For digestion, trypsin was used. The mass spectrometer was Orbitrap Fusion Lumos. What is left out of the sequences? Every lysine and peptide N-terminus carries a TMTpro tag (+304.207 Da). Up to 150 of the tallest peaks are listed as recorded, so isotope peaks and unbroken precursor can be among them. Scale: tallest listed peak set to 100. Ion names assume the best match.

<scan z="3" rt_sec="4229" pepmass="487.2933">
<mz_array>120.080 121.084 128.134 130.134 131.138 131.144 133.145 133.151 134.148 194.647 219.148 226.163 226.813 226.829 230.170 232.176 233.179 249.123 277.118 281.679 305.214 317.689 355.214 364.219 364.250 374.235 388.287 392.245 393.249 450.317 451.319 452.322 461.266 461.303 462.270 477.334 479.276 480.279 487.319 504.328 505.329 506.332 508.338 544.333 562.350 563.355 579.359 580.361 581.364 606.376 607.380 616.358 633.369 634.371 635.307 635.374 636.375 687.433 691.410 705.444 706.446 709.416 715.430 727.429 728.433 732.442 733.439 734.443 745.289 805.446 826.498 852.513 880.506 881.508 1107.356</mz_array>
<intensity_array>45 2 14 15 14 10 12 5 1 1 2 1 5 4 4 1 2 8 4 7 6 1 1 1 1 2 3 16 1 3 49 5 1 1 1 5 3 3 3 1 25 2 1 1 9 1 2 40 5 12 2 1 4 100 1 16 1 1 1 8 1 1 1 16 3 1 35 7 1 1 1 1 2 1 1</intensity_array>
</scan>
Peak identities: y1 at 451.319 | y1 2+ at 226.163 | y2 at 580.361 | y3 at 727.429 | y3 2+ at 364.219 | y4 at 826.498 | b1 at 392.245 | b2 at 505.329 | b3 at 634.371 | b4 at 733.439 | b5 at 880.506 | y2-H2O at 562.350 | y2-H2O 2+ at 281.679 | y3-H2O at 709.416 | y3-H2O 2+ at 355.214 | b3-H2O at 616.358 | b4-H2O at 715.430 | a1 at 364.250 | a2 at 477.334 | a3 at 606.376 | a4 at 705.444 | a5 at 852.513 | int FE-CO at 249.123 | int FE at 277.118 | imm(F) at 120.080 | tag ion at 305.214 | tag reporter at 128.134 | tag reporter at 130.134 | tag reporter at 131.138 | tag reporter at 131.144 | tag reporter at 133.145 | tag reporter at 133.151 | tag reporter at 134.148 | imm(F) isotope at 121.084 | b1 isotope at 393.249 | y1 isotope at 452.322 | b2 isotope at 506.332 | y2-H2O isotope at 563.355 | y2 isotope at 581.364 | a3 isotope at 607.380 | b3 isotope at 635.374 | b3 2nd isotope at 636.375 | a4 isotope at 706.446 | y3 isotope at 728.433 | b4 isotope at 734.443 | b5 isotope at 881.508
Candidate sequences: {"SLEVFEK": "confident, 99%"}
Neutral mass: 1458.858 Da